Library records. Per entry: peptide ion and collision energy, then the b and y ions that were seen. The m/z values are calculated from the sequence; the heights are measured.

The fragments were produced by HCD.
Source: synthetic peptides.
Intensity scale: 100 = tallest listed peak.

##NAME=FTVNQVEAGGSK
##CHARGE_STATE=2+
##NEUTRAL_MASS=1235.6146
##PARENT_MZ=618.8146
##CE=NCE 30
mz,Height [%],Annotation
147.113,17,y1
234.145,4,y2
249.123,58,b2
291.166,6,y3
348.188,23,y4
348.192,23,b3
388.201,3,y8²⁺
419.225,31,y5
445.222,13,y9²⁺
462.235,8,b4
494.757,7,y10²⁺
545.280,6,y11²⁺
548.267,58,y6
590.293,7,b5
647.336,64,y7
689.362,3,b6
775.394,35,y8
889.437,100,y9
889.441,100,b8
988.506,61,y10
1089.553,11,y11
$$$$

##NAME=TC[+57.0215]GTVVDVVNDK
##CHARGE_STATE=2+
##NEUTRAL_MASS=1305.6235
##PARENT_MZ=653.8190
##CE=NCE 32
mz,Height [%],Annotation
147.113,11,y1
262.086,94,b2
262.140,16,y2
319.107,37,b3
376.183,63,y3
420.155,20,b4
444.245,2,y8²⁺
475.251,54,y4
519.223,6,b5
574.320,41,y5
603.295,4,y11²⁺
618.292,2,b6
689.346,62,y6
733.319,2,b7
788.415,83,y7
832.387,2,b8
887.483,44,y8
988.531,22,y9
1045.552,100,y10
1205.583,3,y11
$$$$

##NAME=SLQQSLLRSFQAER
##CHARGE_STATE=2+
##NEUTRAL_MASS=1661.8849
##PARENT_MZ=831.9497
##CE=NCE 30
mz,Height [%],Annotation
175.119,100,y1
201.123,20,b2
329.182,85,b3
375.199,16,y3
457.241,4,b4
503.257,15,y4
544.273,5,b5
560.317,4,y9²⁺
603.833,6,y10²⁺
650.326,10,y5
667.862,11,y11²⁺
731.892,13,y12²⁺
737.358,31,y6
926.542,17,b8
1013.574,5,b9
1160.642,11,b10
1288.701,13,b11
1488.781,51,b13
$$$$

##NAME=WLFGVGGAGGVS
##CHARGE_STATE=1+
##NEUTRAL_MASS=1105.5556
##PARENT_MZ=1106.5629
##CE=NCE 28
mz,Height [%],Annotation
205.118,2,y2
262.140,3,y3
300.171,38,b2
319.161,7,y4
390.198,6,y5
447.239,19,b3
504.241,100,y7
603.329,76,b5
660.331,68,y9
660.350,68,b6
717.372,19,b7
788.409,37,b8
807.400,65,y10
845.430,17,b9
902.452,28,b10
920.484,5,y11
1001.520,40,b11
$$$$

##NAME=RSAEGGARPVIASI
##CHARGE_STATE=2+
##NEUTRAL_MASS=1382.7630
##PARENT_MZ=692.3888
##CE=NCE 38
mz,Height [%],Annotation
132.102,31,y1
219.134,89,y2
244.140,15,b2
290.171,14,y3
315.154,10,b7²⁺
315.178,7,b3
393.204,100,b8²⁺
403.255,6,y4
441.731,6,b9²⁺
444.220,76,b4
491.265,28,b10²⁺
501.242,13,b5
547.807,28,b11²⁺
558.263,27,b6
583.325,56,b12²⁺
599.376,21,y6
626.841,83,b13²⁺
629.300,47,b7
755.477,8,y7
785.401,20,b8
826.515,6,y8
883.536,10,y9
940.557,79,y10
1069.600,20,y11
1140.637,46,y12
1227.669,79,y13
$$$$

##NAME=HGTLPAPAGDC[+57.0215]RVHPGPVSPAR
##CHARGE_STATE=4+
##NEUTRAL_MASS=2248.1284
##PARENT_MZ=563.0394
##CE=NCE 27
mz,Height [%],Annotation
175.119,5,y1
195.088,9,b2
253.640,8,b5²⁺
296.135,4,b3
313.685,22,y6²⁺
337.685,8,b7²⁺
343.209,3,y3
390.722,100,y8²⁺
409.219,26,b4
430.241,7,y4
444.903,17,y12³⁺
490.574,7,b14³⁺
502.253,3,y14³⁺
529.309,3,y5
541.932,20,b16³⁺
558.283,69,y16³⁺
577.309,35,b6
607.306,7,b18³⁺
614.313,22,y18³⁺
626.362,21,y6
636.316,6,b19³⁺
652.007,6,y19³⁺
666.851,11,y12²⁺
668.667,7,b20³⁺
683.383,16,y7
704.697,12,y21³⁺
735.357,78,b14²⁺
752.875,16,y14²⁺
780.436,5,y8
788.394,10,y15²⁺
812.394,8,b16²⁺
836.920,30,y16²⁺
872.439,4,y17²⁺
917.448,7,b10
920.965,6,y18²⁺
$$$$

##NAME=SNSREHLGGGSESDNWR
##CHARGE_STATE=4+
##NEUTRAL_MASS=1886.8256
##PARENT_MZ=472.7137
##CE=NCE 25
mz,Height [%],Annotation
175.119,11,y1
202.082,3,b2
238.124,4,y3²⁺
295.638,4,y4²⁺
339.154,16,y5²⁺
356.162,11,b6²⁺
361.198,38,y2
361.504,1,b11³⁺
404.518,1,b12³⁺
412.704,10,b7²⁺
433.529,3,b13³⁺
441.215,5,b8²⁺
469.726,7,b9²⁺
475.241,73,y3
498.236,54,b10²⁺
541.752,100,b11²⁺
574.258,3,b5
590.268,61,y4
606.274,86,b12²⁺
649.790,18,b13²⁺
677.300,56,y5
707.303,23,b14²⁺
711.317,16,b6
764.325,4,b15²⁺
824.401,10,b7
881.422,1,b8
995.465,1,b10
$$$$

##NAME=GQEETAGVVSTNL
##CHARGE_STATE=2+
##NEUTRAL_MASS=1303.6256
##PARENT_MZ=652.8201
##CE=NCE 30
mz,Height [%],Annotation
132.102,33,y1
186.087,80,b2
246.145,100,y2
315.130,26,b3
347.193,31,y3
434.225,33,y4
444.173,13,b4
533.293,49,y5
616.257,10,b6
772.347,53,b8
1059.495,19,b11
$$$$

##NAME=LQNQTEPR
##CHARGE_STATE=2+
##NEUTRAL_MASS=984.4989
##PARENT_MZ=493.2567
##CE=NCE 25
mz,Height [%],Annotation
175.119,1,y1
242.150,51,b2
272.172,27,y2
356.193,5,b3
372.685,3,y6²⁺
401.214,6,y3
436.715,18,y7²⁺
484.251,13,b4
502.262,16,y4
585.299,1,b5
630.321,12,y5
714.342,4,b6
744.363,100,y6
872.422,4,y7
$$$$

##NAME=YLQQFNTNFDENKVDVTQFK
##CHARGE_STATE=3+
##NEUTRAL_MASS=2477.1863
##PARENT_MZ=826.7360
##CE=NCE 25
mz,Height [%],Annotation
147.113,5,y1
277.155,59,b2
294.181,14,y2
405.213,48,b3
418.729,1,y7²⁺
422.240,14,y3
482.777,3,y8²⁺
523.287,11,y4
533.272,20,b4
539.798,8,y9²⁺
604.320,7,y10²⁺
622.356,13,y5
661.833,12,y11²⁺
680.340,15,b5
735.367,46,y12²⁺
737.383,20,y6
792.389,23,y13²⁺
794.383,3,b6
836.451,17,y7
842.912,29,y14²⁺
871.413,1,b14²⁺
895.431,2,b7
899.934,70,y15²⁺
928.926,1,b15²⁺
973.468,100,y16²⁺
1009.474,1,b8
1028.984,39,b17²⁺
1037.497,89,y17²⁺
1078.589,3,y9
1093.013,49,b18²⁺
1101.527,64,y18²⁺
1156.542,1,b9
1158.069,6,y19²⁺
1166.548,1,b19²⁺
1207.632,3,y10
1271.569,1,b10
1322.659,3,y11
1400.612,1,b11
1469.727,2,y12
1514.655,1,b12
1583.770,1,y13
1684.818,1,y14
1798.861,1,y15
$$$$

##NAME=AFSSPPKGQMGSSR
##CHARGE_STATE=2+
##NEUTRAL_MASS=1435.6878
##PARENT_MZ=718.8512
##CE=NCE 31
mz,Height [%],Annotation
175.119,4,y1
219.113,14,b2
262.151,1,y2
306.145,6,b3
393.177,1,b4
406.204,3,y4
425.714,2,y8²⁺
474.240,10,y9²⁺
490.230,1,b5
522.766,100,y10²⁺
537.245,3,y5
566.282,14,y11²⁺
609.798,13,y12²⁺
665.304,3,y6
683.333,7,y13²⁺
722.325,14,y7
850.420,4,y8
947.473,25,y9
1031.498,1,b10
1044.526,33,y10
1131.557,5,y11
1218.590,9,y12
$$$$

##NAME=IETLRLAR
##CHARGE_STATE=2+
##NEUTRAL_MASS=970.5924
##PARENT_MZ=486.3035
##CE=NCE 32
mz,Height [%],Annotation
175.119,54,y1
243.134,36,b2
246.156,6,y2
258.174,2,y4²⁺
314.716,6,y5²⁺
344.182,9,b3
359.240,14,y3
365.240,100,y6²⁺
429.761,15,y7²⁺
457.266,1,b4
515.341,2,y4
613.367,10,b5
628.425,2,y5
726.451,6,b6
729.473,7,y6
797.488,31,b7
858.516,5,y7
$$$$

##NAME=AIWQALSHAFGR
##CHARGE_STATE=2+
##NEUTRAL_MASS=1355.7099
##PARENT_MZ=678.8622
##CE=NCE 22
mz,Height [%],Annotation
185.128,5,b2
232.140,9,y2
371.208,6,b3
379.209,8,y3
429.733,2,y8²⁺
450.246,8,y4
493.762,10,y9²⁺
499.266,7,b4
570.303,15,b5
586.802,100,y10²⁺
587.305,37,y5
643.344,6,y11²⁺
674.337,34,y6
683.388,8,b6
770.420,2,b7
787.421,28,y7
858.458,33,y8
978.516,8,b9
986.517,16,y9
1125.584,6,b10
1172.596,10,y10
1182.605,2,b11
$$$$

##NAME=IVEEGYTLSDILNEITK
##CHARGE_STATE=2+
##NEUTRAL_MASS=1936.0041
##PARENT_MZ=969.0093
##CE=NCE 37
mz,Height [%],Annotation
147.113,27,y1
213.160,100,b2
248.160,43,y2
342.202,32,b3
361.245,22,y3
490.287,33,y4
604.330,45,y5
717.414,47,y6
830.498,40,y7
1032.557,31,y9
1145.641,38,y10
1246.689,24,y11
$$$$